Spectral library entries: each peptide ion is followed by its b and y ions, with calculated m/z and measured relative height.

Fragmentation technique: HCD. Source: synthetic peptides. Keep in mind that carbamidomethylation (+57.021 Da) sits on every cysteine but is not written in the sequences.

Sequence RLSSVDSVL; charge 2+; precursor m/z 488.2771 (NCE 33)
-----
132.102 [28] y1;
231.170 [5] y2;
270.192 [1] b2;
329.680 [2] b6 2+;
373.196 [3] b7 2+;
444.257 [12] b4;
543.325 [16] b5;
619.330 [5] y6;
658.352 [59] b6;
745.384 [100] b7;
844.452 [31] b8
-----

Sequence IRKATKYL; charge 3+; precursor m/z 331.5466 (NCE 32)
-----
132.102 [100] y1;
235.166 [19] b4 2+;
270.192 [55] b2;
295.165 [52] y2;
349.737 [99] b6 2+;
398.287 [70] b3;
423.260 [19] y3;
431.269 [44] b7 2+;
440.274 [56] y7 2+;
469.325 [25] b4;
570.372 [69] b5;
698.467 [52] b6
-----

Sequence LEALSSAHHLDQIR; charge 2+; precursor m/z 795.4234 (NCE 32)
-----
175.119 [31] y1;
243.134 [76] b2;
288.203 [6] y2;
314.171 [100] b3;
416.262 [61] y3;
427.255 [7] b4;
459.749 [16] y7 2+;
495.267 [6] y8 2+;
514.287 [3] b5;
531.289 [24] y4;
538.783 [12] y9 2+;
582.299 [36] y10 2+;
638.841 [25] y11 2+;
644.373 [44] y5;
651.826 [5] b12 2+;
672.356 [4] b7;
674.360 [57] y12 2+;
738.881 [19] y13 2+;
781.432 [96] y6;
809.415 [14] b8;
918.490 [63] y7;
946.474 [12] b9;
989.528 [24] y8;
1059.558 [8] b10;
1076.560 [35] y9;
1163.592 [65] y10;
1174.585 [11] b11;
1276.676 [11] y11;
1302.644 [3] b12;
1347.713 [14] y12;
1415.728 [2] b13;
1476.755 [2] y13
-----

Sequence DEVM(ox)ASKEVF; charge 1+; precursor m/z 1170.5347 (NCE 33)
-----
166.086 [15] y1;
245.077 [77] b2;
265.155 [5] y2;
344.145 [100] b3;
394.197 [2] y3;
491.181 [89] b4;
522.292 [60] y4;
562.218 [51] b5;
609.324 [40] y5;
649.250 [30] b6;
680.361 [17] y6;
777.345 [11] b7;
827.397 [10] y7;
906.387 [82] b8;
926.465 [7] y8;
1005.456 [36] b9
-----

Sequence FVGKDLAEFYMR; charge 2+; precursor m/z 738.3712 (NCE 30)
-----
175.119 [12] y1;
247.144 [23] b2;
304.166 [5] b3;
306.159 [5] y2;
432.261 [5] b4;
469.223 [9] y3;
547.287 [14] b5;
586.792 [19] y9 2+;
615.303 [79] y10 2+;
616.291 [23] y4;
660.372 [7] b6;
664.837 [28] y11 2+;
731.409 [5] b7;
745.334 [28] y5;
816.371 [53] y6;
860.451 [5] b8;
929.455 [42] y7;
1044.482 [100] y8;
1172.577 [7] y9;
1229.598 [77] y10
-----

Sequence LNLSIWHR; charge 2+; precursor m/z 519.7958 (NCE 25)
-----
175.119 [18] y1;
228.134 [100] b2;
306.174 [2] y4 2+;
312.178 [18] y2;
341.218 [20] b3;
349.690 [3] y5 2+;
406.232 [36] y6 2+;
428.250 [9] b4;
463.254 [44] y7 2+;
498.257 [52] y3;
541.334 [2] b5;
611.341 [33] y4;
698.373 [97] y5;
727.414 [1] b6;
811.457 [74] y6;
864.473 [4] b7;
925.500 [18] y7
-----

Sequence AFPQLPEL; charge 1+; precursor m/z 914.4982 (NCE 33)
-----
219.113 [6] b2;
261.145 [6] y2;
316.166 [5] b3;
358.197 [100] y3;
444.224 [32] b4;
471.281 [39] y4;
557.308 [40] b5;
696.393 [42] y6;
783.404 [1] b7;
843.461 [1] y7
-----

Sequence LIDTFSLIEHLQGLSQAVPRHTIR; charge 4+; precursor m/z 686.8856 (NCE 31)
-----
175.119 [14] y1;
227.175 [34] b2;
288.203 [1] y2;
342.202 [10] b3;
390.235 [3] y6 2+;
443.250 [6] b4;
475.288 [1] y8 2+;
526.310 [1] y4;
571.660 [9] y15 3+;
582.833 [5] y10 2+;
590.318 [3] b5;
614.675 [5] y16 3+;
639.375 [1] y11 2+;
652.369 [9] y17 3+;
667.886 [19] y12 2+;
677.350 [5] b6;
690.064 [12] y18 3+;
719.075 [34] y19 3+;
731.916 [34] y13 2+;
734.396 [1] b13 2+;
768.097 [22] y20 3+;
788.458 [27] y14 2+;
790.435 [3] b7;
801.780 [22] y21 3+;
834.454 [30] b15 2+;
840.122 [100] y22 3+;
856.987 [42] y15 2+;
857.474 [36] b23 3+;
877.817 [10] y23 3+;
921.508 [48] y16 2+;
978.050 [31] y17 2+;
983.536 [1] b18 2+;
1034.592 [10] y18 2+;
1078.108 [13] y19 2+;
1151.643 [4] y20 2+
-----

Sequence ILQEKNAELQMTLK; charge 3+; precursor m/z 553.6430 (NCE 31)
-----
147.113 [44] y1;
227.175 [54] b2;
260.197 [26] y2;
355.234 [11] b3;
361.245 [33] y3;
492.285 [39] y4;
588.326 [28] y10 2+;
612.372 [4] b5;
620.344 [44] y5;
652.848 [24] y11 2+;
716.877 [48] y12 2+;
733.428 [61] y6;
773.419 [100] y13 2+;
862.470 [43] y7;
926.494 [22] b8;
933.507 [39] y8;
1047.550 [57] y9;
1175.645 [15] y10;
1304.688 [15] y11
-----

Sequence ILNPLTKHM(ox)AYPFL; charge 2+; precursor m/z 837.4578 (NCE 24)
-----
227.175 [18] b2;
279.170 [6] y2;
341.218 [19] b3;
376.223 [100] y3;
438.271 [2] b4;
539.286 [12] y4;
551.355 [2] b5;
568.318 [3] b10 2+;
610.324 [2] y5;
649.850 [17] b11 2+;
652.403 [2] b6;
667.352 [24] y11 2+;
698.376 [7] b12 2+;
724.374 [26] y12 2+;
757.359 [2] y6;
771.911 [18] b13 2+;
780.498 [2] b7;
780.916 [8] y13 2+;
894.418 [4] y7;
1064.592 [3] b9;
1123.560 [5] y9;
1135.629 [7] b10;
1236.645 [2] y10;
1298.693 [55] b11;
1333.697 [15] y11;
1447.740 [3] y12
-----

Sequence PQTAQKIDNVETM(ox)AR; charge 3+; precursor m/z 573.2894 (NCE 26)
-----
175.119 [25] y1;
226.119 [61] b2;
327.166 [11] b3;
384.224 [7] b7 2+;
393.191 [4] y3;
398.203 [7] b4;
441.738 [29] b8 2+;
494.239 [25] y4;
498.759 [7] b9 2+;
526.262 [14] b5;
548.293 [7] b10 2+;
596.803 [11] y10 2+;
623.282 [61] y5;
654.357 [7] b6;
660.832 [7] y11 2+;
696.351 [18] y12 2+;
722.350 [11] y6;
746.875 [100] y13 2+;
810.904 [25] y14 2+;
836.393 [14] y7;
882.468 [4] b8;
951.420 [18] y8;
1064.504 [7] y9
-----

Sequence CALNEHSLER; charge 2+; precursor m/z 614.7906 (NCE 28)
-----
175.119 [23] y1;
232.075 [68] b2;
304.162 [7] y2;
345.159 [45] b3;
417.246 [9] y3;
442.715 [16] y7 2+;
459.202 [7] b4;
499.257 [64] y8 2+;
504.278 [39] y4;
534.775 [30] y9 2+;
588.245 [18] b5;
641.337 [55] y5;
725.304 [16] b6;
770.379 [45] y6;
884.422 [100] y7;
997.506 [66] y8;
1054.462 [9] b9;
1068.543 [7] y9
-----

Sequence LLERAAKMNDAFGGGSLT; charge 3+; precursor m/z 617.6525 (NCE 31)
-----
120.066 [100] y1;
227.175 [12] b2;
233.150 [21] y2;
356.218 [2] b3;
391.748 [1] b7 2+;
457.268 [4] b8 2+;
512.319 [9] b4;
514.289 [6] b9 2+;
571.803 [13] b10 2+;
583.356 [7] b5;
607.322 [11] b11 2+;
654.393 [40] b6;
680.856 [12] b12 2+;
709.366 [9] b13 2+;
737.877 [7] b14 2+;
748.370 [1] y15 2+;
766.388 [24] b15 2+;
782.488 [13] b7;
809.904 [46] b16 2+;
866.446 [6] b17 2+;
913.529 [3] b8;
1027.572 [3] b9;
1142.599 [4] b10;
1213.636 [3] b11
-----